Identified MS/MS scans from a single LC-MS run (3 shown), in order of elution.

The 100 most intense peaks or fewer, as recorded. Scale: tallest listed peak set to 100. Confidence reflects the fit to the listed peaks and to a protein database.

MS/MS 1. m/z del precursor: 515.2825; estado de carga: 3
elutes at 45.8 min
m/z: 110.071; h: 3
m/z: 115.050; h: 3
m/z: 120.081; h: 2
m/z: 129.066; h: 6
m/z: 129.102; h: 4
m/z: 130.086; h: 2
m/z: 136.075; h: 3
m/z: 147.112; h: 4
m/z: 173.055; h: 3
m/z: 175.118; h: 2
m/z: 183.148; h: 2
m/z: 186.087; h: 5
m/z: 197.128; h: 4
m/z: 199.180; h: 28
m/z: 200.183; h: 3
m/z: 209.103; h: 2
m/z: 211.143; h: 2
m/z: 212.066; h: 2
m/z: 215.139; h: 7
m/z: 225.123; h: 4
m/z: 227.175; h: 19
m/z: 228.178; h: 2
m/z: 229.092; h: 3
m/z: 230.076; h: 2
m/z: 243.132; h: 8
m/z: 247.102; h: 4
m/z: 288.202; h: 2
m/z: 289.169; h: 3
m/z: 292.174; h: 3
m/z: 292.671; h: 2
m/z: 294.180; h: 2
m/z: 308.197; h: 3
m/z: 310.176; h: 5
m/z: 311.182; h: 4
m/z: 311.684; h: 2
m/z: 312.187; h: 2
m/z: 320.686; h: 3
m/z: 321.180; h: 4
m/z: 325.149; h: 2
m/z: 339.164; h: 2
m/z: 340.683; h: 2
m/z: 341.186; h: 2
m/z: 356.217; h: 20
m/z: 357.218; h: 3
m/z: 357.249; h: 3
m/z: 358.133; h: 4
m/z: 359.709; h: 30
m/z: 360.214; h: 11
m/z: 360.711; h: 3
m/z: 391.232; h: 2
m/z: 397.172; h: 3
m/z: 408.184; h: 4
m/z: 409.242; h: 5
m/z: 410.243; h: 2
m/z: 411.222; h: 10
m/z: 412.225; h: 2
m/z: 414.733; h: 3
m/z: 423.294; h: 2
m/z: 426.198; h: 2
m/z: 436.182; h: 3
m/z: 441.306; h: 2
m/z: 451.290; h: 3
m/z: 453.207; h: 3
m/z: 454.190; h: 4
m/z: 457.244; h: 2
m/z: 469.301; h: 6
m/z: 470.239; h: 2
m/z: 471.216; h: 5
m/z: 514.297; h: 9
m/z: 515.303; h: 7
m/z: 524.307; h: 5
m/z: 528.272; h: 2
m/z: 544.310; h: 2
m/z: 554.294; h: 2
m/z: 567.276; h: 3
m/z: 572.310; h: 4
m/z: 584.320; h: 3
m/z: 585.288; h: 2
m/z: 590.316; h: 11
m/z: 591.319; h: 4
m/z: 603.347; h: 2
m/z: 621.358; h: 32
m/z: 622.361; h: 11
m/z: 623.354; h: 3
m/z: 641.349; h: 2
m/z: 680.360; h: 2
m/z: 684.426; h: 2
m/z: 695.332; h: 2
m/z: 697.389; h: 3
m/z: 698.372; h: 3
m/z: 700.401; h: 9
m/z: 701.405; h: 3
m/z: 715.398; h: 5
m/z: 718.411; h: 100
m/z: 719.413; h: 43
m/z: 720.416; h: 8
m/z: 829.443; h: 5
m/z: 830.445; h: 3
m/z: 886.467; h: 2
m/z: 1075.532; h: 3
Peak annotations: 147.112 -> y1 | 310.176 -> y2 | 411.222 -> y3 | 524.307 -> y4 | 621.358 -> y5 | 718.411 -> y6 | 359.709 -> y6^2+ | 1075.532 -> y10 | 227.175 -> b2 | 356.217 -> b3 | 469.301 -> b4 | 641.349 -> b6 | 698.372 -> b7 | 129.102 -> y1-H2O | 130.086 -> y1-NH3 | 603.347 -> y5-H2O | 700.401 -> y6-H2O | 829.443 -> y7-NH3 | 414.733 -> y7-H2O^2+ | 886.467 -> y8-NH3 | 451.290 -> b4-H2O | 680.360 -> b7-H2O | 199.180 -> a2 | 441.306 -> a4 | 115.050 -> int(GG) | 173.055 -> int(N[Deamidated]G) | 183.148 -> int(PL-CO) | 186.087 -> int(GQ) | 197.128 -> int(LT-H2O) | 211.143 -> int(PL) | 215.139 -> int(LT) | 225.123 -> int(IE-H2O) | 230.076 -> int(N[Deamidated]GG) | 243.132 -> int(IE) | 308.197 -> int(PPL) | 358.133 -> int(N[Deamidated]GGQ) | 409.242 -> int(PPLT) | 572.310 -> int(PPLTY) | 136.075 -> Imm-Y | 200.183 -> a2 13C | 228.178 -> b2 13C | 357.218 -> b3 13C | 360.214 -> y6^2+ 13C | 410.243 -> int(PPLT) 13C | 412.225 -> y3 13C | 622.361 -> y5 13C | 701.405 -> y6-H2O 13C | 719.413 -> y6 13C | 720.416 -> y6 13C2 | 830.445 -> y7-NH3 13C
Sequence: IIELN[Deamidated]GGQPPLTYK, probability 99%
Formula: C71H114N16O22
Backbone bonds with an ion: 11 of 13
Protein's organism: Homo sapiens
Neutral mass: 1542.826 Da

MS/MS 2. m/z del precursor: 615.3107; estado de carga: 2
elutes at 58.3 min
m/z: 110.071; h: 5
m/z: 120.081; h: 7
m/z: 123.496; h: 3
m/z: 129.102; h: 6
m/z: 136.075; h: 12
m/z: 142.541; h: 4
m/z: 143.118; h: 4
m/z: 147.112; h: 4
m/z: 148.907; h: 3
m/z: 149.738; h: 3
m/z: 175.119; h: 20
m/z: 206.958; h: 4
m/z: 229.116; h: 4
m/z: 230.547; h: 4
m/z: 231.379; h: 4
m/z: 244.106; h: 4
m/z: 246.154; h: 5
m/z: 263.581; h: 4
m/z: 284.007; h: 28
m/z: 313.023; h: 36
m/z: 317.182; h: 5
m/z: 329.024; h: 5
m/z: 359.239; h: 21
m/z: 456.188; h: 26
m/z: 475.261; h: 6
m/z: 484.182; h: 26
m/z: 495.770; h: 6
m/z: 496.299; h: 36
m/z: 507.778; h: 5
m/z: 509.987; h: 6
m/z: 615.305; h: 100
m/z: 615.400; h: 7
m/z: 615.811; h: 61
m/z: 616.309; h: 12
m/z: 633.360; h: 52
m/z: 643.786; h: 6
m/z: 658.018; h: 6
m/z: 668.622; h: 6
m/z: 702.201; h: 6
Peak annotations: 175.119 -> y1 | 246.154 -> y2 | 359.239 -> y3 | 496.299 -> y4 | 633.360 -> y5 | 317.182 -> y5^2+ | 484.182 -> b4 | 456.188 -> a4 | 244.106 -> int(GW) | 110.071 -> Imm-H
Sequence: [Gln->pyro-Glu]-QEGWIHHLAR, probability 99%
Formula: C56H80N18O14
Backbone bonds with an ion: 6 of 9
Neutral mass: 1228.607 Da

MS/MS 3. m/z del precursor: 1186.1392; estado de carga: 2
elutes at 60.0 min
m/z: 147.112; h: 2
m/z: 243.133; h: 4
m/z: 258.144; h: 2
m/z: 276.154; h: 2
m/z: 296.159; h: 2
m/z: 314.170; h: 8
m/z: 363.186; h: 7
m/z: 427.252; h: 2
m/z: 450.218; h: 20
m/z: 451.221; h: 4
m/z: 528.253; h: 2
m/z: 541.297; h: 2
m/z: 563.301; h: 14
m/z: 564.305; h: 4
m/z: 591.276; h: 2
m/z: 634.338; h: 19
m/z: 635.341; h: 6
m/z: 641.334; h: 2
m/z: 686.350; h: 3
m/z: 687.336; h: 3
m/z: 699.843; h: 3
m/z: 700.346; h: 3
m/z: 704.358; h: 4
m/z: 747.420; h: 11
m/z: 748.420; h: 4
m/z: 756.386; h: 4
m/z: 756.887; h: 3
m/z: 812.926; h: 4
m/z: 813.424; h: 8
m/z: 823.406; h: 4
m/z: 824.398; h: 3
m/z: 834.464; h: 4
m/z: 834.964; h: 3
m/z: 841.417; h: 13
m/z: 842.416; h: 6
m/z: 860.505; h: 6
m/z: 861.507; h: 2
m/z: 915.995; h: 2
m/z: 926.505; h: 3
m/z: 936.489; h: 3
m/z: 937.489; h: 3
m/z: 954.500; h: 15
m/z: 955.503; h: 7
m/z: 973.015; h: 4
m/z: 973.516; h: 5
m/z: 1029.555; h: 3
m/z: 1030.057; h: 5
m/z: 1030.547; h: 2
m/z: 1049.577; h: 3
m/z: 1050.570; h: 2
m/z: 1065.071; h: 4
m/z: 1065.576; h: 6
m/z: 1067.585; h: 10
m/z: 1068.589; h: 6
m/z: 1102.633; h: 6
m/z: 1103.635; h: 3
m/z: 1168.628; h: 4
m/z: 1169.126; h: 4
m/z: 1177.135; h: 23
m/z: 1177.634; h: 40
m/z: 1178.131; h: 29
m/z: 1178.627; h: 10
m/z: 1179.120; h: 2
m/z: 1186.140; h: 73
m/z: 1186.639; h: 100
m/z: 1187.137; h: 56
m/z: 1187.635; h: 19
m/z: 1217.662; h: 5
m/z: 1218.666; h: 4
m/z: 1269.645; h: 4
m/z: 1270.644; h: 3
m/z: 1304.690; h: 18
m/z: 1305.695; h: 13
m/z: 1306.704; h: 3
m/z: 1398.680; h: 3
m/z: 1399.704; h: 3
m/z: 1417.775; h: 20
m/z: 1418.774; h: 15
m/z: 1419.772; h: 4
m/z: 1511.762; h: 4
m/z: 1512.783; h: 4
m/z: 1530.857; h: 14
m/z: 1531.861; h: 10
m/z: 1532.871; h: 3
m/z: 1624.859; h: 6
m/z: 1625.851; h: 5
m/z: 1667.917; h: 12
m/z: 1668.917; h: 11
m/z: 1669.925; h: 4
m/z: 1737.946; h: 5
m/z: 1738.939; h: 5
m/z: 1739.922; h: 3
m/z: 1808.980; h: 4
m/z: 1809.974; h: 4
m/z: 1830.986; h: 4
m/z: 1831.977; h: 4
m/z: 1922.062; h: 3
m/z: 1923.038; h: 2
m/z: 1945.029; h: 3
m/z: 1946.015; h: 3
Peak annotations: 147.112 -> y1 | 276.154 -> y2 | 363.186 -> y3 | 450.218 -> y4 | 563.301 -> y5 | 634.338 -> y6 | 747.420 -> y7 | 860.505 -> y8 | 1102.633 -> y10 | 1217.662 -> y11 | 1304.690 -> y12 | 1417.775 -> y13 | 1530.857 -> y14 | 1667.917 -> y15 | 834.464 -> y15^2+ | 1830.986 -> y16 | 915.995 -> y16^2+ | 1945.029 -> y17 | 973.015 -> y17^2+ | 1029.555 -> y18^2+ | 1065.071 -> y19^2+ | 243.133 -> b2 | 314.170 -> b3 | 427.252 -> b4 | 541.297 -> b5 | 704.358 -> b6 | 841.417 -> b7 | 954.500 -> b8 | 1067.585 -> b9 | 1269.645 -> b11 | 1398.680 -> b12 | 699.843 -> b12^2+ | 1511.762 -> b13 | 756.386 -> b13^2+ | 1624.859 -> b14 | 812.926 -> b14^2+ | 1737.946 -> b15 | 1808.980 -> b16 | 1922.062 -> b17 | 258.144 -> y2-H2O | 296.159 -> b3-H2O | 686.350 -> b6-H2O | 687.336 -> b6-NH3 | 823.406 -> b7-H2O | 824.398 -> b7-NH3 | 936.489 -> b8-H2O | 1049.577 -> b9-H2O | 813.424 -> a7 | 926.505 -> a8 | 1177.135 -> prec-H2O^2+ | 1177.634 -> prec-NH3^2+ | 1186.140 -> prec^2+ | 528.253 -> int(LNYH) | 451.221 -> y4 13C | 564.305 -> y5 13C | 635.341 -> y6 13C | 700.346 -> b12^2+ 13C | 748.420 -> y7 13C | 756.887 -> b13^2+ 13C | 834.964 -> y15^2+ 13C | 842.416 -> b7 13C | 861.507 -> y8 13C | 937.489 -> b8-H2O 13C | 955.503 -> b8 13C | 973.516 -> y17^2+ 13C | 1030.057 -> y18^2+ 13C | 1065.576 -> y19^2+ 13C | 1068.589 -> b9 13C | 1103.635 -> y10 13C | 1178.131 -> prec-NH3^2+ 13C | 1178.627 -> prec-NH3^2+ 13C2 | 1179.120 -> prec-NH3^2+ 13C3 | 1186.639 -> prec^2+ 13C | 1187.137 -> prec^2+ 13C2 | 1187.635 -> prec^2+ 13C3 | 1218.666 -> y11 13C | 1270.644 -> b11 13C | 1305.695 -> y12 13C | 1306.704 -> y12 13C2 | 1418.774 -> y13 13C | 1419.772 -> y13 13C2 | 1531.861 -> y14 13C | 1532.871 -> y14 13C2 | 1625.851 -> b14 13C | 1668.917 -> y15 13C | 1669.925 -> y15 13C2 | 1738.939 -> b15 13C | 1809.974 -> b16 13C | 1831.977 -> y16 13C
Sequence: ELALNYHLLSDELLLALSSEK, probability 99%
Formula: C107H175N25O35
Backbone bonds with an ion: 19 of 20
Protein's organism: Homo sapiens
Neutral mass: 2370.264 Da

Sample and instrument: Material from Homo sapiens was analysed. Digestion enzyme: trypsin. Fragment ions were generated by HCD.